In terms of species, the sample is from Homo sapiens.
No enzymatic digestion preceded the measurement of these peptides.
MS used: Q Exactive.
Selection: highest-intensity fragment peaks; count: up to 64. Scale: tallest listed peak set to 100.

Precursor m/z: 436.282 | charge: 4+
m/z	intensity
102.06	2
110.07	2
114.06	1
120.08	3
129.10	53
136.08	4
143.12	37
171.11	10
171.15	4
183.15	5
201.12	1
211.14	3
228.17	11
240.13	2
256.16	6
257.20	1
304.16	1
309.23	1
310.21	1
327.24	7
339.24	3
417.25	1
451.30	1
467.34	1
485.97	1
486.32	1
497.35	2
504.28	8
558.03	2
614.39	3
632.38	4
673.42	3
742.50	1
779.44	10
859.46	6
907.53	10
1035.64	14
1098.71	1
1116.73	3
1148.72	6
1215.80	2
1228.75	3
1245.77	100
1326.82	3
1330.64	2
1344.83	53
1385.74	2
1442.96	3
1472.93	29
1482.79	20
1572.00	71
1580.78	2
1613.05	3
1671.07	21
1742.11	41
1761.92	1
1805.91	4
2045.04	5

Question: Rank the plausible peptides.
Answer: AVVKVPLKKFKSIRE
Reliability: secure, 99%

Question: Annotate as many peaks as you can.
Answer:
m/z 304.16: y2
m/z 417.25: y3
m/z 504.28: y4
m/z 632.38: y5
m/z 779.44: y6
m/z 907.53: y7
m/z 1035.64: y8
m/z 1148.72: y9
m/z 1245.77: y10
m/z 1344.83: y11
m/z 1472.93: y12
m/z 1572.00: y13
m/z 1671.07: y14
m/z 171.11: b2
m/z 497.35: b5
m/z 1228.75: y10-NH3
m/z 1326.82: y11-H2O
m/z 143.12: a2
m/z 1742.11: precursor
m/z 183.15: internal-PL-CO
m/z 201.12: internal-SI
m/z 211.14: internal-PL
m/z 228.17: internal-VK
m/z 257.20: internal-KK
m/z 327.24: internal-VVK
m/z 339.24: internal-PLK
m/z 467.34: internal-PLKK
m/z 742.50: internal-PLKKFK
m/z 102.06: immonium E
m/z 120.08: immonium F

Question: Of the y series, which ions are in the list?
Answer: y2, y3, y4, y5, y6, y7, y8, y9, y10, y11, y12, y13 and y14.

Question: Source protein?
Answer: Gastricsin (PGC, P20142), residues 17 to 31.

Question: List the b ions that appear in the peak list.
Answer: b2 and b5.

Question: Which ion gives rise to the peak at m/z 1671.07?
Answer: It is y14 at m/z 1671.07: the last 14 residues (VVKVPLKKFKSIRE), charge 1+.